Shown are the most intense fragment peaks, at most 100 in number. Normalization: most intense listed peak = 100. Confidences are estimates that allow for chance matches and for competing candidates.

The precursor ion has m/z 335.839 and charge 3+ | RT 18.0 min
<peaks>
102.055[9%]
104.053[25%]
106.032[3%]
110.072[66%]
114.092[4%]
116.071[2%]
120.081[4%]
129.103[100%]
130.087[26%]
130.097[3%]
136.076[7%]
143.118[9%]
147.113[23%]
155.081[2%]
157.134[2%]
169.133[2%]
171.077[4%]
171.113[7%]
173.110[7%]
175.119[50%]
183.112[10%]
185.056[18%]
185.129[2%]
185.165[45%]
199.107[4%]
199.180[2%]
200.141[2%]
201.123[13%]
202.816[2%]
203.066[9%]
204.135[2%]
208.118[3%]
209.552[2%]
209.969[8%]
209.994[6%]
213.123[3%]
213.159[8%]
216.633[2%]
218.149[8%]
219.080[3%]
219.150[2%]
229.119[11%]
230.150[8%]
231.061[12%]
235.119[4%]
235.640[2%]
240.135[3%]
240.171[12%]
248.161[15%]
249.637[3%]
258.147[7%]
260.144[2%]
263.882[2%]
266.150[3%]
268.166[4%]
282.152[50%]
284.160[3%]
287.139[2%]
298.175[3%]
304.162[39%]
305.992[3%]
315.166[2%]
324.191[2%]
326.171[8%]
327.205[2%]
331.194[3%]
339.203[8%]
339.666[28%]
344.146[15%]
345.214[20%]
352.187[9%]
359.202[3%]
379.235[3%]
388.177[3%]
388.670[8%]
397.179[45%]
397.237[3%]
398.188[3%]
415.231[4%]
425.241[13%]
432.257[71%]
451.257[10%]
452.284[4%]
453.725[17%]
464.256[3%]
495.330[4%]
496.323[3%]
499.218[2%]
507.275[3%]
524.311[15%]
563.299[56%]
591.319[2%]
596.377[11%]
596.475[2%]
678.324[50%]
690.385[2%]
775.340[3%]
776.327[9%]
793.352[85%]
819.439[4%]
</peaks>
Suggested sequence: VIDDMKER [confident]
Modified residues: none; Elemental formula: C41H72N12O15S; Backbone bonds with an ion: 7 of 7; Protein: 2-hydroxyacyl-CoA dehydratase (CD630_17490, Q186V7); Residues: 219-226; Organism: Clostridioides difficile; Order not fixed by the main ion series: none
Interpreted peaks: Imm-E = 102.055; Imm-M = 104.053; y1 = 175.119; a2 = 185.165; internal-ID-CO = 201.123; internal-DD-CO = 203.066; y3-NH3++ = 208.118; b2 = 213.159; y3++ = 216.633; internal-ID = 229.119; internal-KE-CO = 230.150; internal-DD = 231.061; internal-KE-H2O = 240.135; internal-KE = 258.147; internal-MK = 260.144; y4++ = 282.152; y2 = 304.162; y5++ = 339.666; internal-IDD = 344.146; y6-H2O++ = 388.177; y6-NH3++ = 388.670; y6++ = 397.179; y3-NH3 = 415.231; y3 = 432.257; y7++ = 453.725; y4 = 563.299; y5 = 678.324; y6-H2O = 775.340; y6-NH3 = 776.327; y6 = 793.352

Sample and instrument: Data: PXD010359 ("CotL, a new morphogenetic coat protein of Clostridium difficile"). The sample was obtained from Clostridioides difficile 630. Sample conditions: strain: 630; material: spores; extract: total spore proteins, urea 8 M. Protein digestion was performed with trypsin. Acquisition details: instrument Q Exactive HF, fragmentation HCD.